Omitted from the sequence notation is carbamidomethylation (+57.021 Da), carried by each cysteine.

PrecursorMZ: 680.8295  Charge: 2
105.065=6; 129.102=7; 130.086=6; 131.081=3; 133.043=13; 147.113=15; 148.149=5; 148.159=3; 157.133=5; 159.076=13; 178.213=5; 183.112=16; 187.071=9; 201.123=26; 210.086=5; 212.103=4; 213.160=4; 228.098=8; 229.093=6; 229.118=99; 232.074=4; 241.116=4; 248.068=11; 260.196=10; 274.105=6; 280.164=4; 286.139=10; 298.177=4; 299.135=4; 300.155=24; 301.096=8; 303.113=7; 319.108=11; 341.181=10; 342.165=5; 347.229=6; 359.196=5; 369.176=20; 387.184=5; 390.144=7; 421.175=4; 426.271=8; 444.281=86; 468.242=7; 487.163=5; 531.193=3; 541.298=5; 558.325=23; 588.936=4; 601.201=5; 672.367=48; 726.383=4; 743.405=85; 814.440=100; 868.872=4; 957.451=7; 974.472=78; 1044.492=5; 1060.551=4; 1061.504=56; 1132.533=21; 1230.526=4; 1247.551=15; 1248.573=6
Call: LDASCAANNPSLK
ID confidence: 99%
Other contenders: none close
Mods: only the fixed ones | Chemical formula: C55H93N17O21S | Calculated monoisotopic mass: 1359.6453 Da | Explained intensity: 84% | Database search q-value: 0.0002 | Observed mass: 1359.644 Da | Order not fixed by the main ion series: L1-D2
Peak annotations: y1-H2O at 129.102; y1-NH3 at 130.086; int. AS-CO at 131.081; C(cam) immonium at 133.043; y1 at 147.113; int. AS at 159.076; int. DA at 187.071; a2 at 201.123; int. NP at 212.103; int. NN at 229.093; b2 at 229.118; int. CA at 232.074; int. SC at 248.068; y2 at 260.196; int. DAS at 274.105; int. PSL-H2O at 280.164; int. PSL at 298.177; int. NPS at 299.135; b3 at 300.155; int. ASC-H2O at 301.096; int. CAA at 303.113; int. ASC at 319.108; y3 at 347.229; b4-H2O at 369.176; b4 at 387.184; int. ASCA at 390.144; y4-H2O at 426.271; y4 at 444.281; y5-NH3 at 541.298; y5 at 558.325; y6 at 672.367; y7-NH3 at 726.383; y7 at 743.405; y8 at 814.440; y9-NH3 at 957.451; y9 at 974.472; y10 at 1061.504; y11 at 1132.533

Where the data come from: Digestion of the proteins employed trypsin. What were the spectra measured on? Orbitrap Fusion Lumos.